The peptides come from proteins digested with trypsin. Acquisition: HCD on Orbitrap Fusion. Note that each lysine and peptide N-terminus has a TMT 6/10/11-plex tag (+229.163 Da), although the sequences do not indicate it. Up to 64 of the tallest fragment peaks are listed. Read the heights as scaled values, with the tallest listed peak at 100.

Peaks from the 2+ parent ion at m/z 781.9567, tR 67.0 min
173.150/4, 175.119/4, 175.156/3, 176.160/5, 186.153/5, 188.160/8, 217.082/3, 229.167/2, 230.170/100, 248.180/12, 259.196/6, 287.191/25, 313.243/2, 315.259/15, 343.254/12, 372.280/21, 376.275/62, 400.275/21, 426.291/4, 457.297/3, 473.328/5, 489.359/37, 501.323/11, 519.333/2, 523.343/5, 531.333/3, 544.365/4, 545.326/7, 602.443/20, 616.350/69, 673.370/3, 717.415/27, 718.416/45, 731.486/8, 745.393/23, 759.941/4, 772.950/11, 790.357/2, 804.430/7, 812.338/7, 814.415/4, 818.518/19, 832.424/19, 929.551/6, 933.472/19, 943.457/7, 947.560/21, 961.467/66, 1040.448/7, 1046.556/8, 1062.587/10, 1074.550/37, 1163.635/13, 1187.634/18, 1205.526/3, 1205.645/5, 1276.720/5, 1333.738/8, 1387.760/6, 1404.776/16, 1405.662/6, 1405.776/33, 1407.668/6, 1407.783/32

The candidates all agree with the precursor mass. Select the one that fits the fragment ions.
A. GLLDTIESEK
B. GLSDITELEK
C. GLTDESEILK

Option C.

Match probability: 99%
Interpreted peaks: internal TD 217.082 | tag ion 230.170 | a1 259.196 | b1 287.191 | a2 372.280 | y1 376.275 | b2 400.275 | a3 473.328 | y2 489.359 | b3 501.323 | y3 602.443 | b4 616.350 | y4 731.486 | b5 745.393 | precursor-H2O++ 772.950 | a6 804.430 | b6-H2O 814.415 | y5 818.518 | b6 832.424 | y6-H2O 929.551 | a7 933.472 | b7-H2O 943.457 | y6 947.560 | b7 961.467 | a8 1046.556 | y7 1062.587 | b8 1074.550 | y8 1163.635 | b9 1187.634 | y9 1276.720